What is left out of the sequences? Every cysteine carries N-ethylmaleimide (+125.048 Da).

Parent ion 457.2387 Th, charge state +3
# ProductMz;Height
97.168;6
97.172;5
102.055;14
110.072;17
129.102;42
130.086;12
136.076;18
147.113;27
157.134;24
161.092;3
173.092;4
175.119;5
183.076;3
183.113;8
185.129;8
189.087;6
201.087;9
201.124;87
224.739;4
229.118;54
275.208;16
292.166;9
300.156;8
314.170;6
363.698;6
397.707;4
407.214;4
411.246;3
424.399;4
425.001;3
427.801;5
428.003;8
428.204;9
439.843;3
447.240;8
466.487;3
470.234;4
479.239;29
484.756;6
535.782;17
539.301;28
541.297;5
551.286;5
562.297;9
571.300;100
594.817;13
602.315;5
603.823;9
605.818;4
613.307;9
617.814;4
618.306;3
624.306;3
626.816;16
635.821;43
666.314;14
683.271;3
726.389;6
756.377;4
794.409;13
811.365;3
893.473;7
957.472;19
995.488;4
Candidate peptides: {"VEAIYKDM(ox)EKK": "confident, 99%"}
Mass error: -1.2 ppm
Share of listed intensity explained: 80%
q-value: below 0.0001
Protein match: Drosophila dodeca-satellite protein 1 (Dp1, Q9U982)
Protein positions: 302-312
Species: Drosophila melanogaster
Assigned peaks: 571.300 [y(9)++], 201.124 [a(2)], 229.118 [b(2)], 635.821 [y(10)++], 129.102 [y(1)-H2O], 479.239 [y(7)++], 539.301 [y(9)-CH4SO++], 147.113 [y(1)], 157.134 [internal AI-CO], 957.472 [y(7)], 136.076 [imm. Y], 535.782 [y(8)++], 275.208 [y(2)], 626.816 [y(10)-H2O++], 102.055 [imm. E], 666.314 [y(5)], 794.409 [y(6)], 130.086 [y(1)-NH3], 562.297 [y(9)-H2O++], 603.823 [y(10)-CH4SO++], 201.087 [internal EA], 292.166 [internal YK], 447.240 [y(7)-CH4SO++], 185.129 [internal AI], 300.156 [b(3)], 893.473 [y(7)-CH4SO], 314.170 [internal EAI], 551.286 [y(4)], 602.315 [y(5)-CH4SO], 397.707 [y(6)++], 173.092 [internal EA-CO], 470.234 [y(7)-H2O++], 183.076 [internal EA-H2O]

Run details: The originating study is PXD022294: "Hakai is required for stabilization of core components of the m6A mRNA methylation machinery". Origin (species): Drosophila melanogaster. The protease used was trypsin. Instrument: Q Exactive Plus; fragmentation: HCD.